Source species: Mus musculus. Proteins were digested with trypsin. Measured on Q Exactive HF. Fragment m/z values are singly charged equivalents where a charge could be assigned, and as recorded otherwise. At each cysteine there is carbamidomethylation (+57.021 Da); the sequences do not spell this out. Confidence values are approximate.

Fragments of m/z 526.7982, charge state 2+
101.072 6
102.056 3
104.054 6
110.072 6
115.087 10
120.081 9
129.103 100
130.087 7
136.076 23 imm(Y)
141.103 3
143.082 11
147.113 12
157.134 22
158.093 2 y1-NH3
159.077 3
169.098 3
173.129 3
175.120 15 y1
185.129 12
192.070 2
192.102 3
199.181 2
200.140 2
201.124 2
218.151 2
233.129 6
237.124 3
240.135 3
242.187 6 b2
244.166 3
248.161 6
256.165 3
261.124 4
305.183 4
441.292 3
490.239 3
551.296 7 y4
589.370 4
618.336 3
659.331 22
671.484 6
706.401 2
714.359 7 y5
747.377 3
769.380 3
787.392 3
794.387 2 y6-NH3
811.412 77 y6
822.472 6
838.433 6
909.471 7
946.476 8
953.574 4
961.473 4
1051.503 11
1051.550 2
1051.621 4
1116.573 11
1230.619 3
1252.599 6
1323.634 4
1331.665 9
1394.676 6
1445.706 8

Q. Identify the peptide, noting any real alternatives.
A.
- LKPYVNYR (highly likely)

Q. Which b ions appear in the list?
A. b2.